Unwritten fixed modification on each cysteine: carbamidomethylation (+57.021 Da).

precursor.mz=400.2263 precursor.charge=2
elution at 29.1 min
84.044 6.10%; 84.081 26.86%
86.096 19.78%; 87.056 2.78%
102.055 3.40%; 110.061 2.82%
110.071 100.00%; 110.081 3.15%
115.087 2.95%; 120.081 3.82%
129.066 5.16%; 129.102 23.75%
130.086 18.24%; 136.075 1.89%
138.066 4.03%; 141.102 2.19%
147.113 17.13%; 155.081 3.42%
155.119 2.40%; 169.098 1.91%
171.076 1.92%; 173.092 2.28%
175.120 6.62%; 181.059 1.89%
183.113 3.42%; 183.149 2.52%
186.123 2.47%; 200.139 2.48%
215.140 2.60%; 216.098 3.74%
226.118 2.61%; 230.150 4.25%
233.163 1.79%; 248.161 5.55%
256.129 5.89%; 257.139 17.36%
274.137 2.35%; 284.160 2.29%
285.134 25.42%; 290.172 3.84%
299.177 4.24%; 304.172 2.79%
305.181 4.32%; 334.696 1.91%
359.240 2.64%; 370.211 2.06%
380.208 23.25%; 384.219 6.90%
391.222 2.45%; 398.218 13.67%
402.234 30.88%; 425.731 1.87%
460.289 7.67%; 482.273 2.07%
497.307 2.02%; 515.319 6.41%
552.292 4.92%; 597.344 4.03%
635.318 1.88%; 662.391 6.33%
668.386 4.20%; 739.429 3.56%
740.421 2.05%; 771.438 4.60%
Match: HFLPGTK
Probability: 0.99
Modified residues: none | Formula: C38H58N10O9 | Monoisotopic mass: 798.4388 Da | Mass error: -1.0 ppm | Explained intensity: 75% | Protein match: NADP-dependent fused malic enzyme oxidoreductase phosphotransacetylase (maeB, Q1LQ12) | Neutral mass: 798.438 Da
Annotated peaks:
imm K-NH3 84.08
imm L/I 86.10
imm H 110.07
imm F 120.08
y1-H2O 129.10
y1-NH3 130.09
y1 147.11
PG internal 155.08
y2-H2O 230.15
y2 248.16
PGT internal 256.13
a2 257.14
b2 285.13
y3 305.18
b3-H2O 380.21
y4-H2O 384.22
precursor-H2O++ 391.22
b3 398.22
y4 402.23
y5-H2O 497.31
y5 515.32
b5 552.29
y6 662.39
Looks chimeric with: TNLEAAHTIAR (3+), giving y1 175.12, b2 216.10, y3 359.24, y4 460.29, y5 597.34, y6 668.39

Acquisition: The sample under study is from Cupriavidus metallidurans CH34. The protease used was trypsin. MS2 spectra: HCD, acquired on Orbitrap Exploris 480.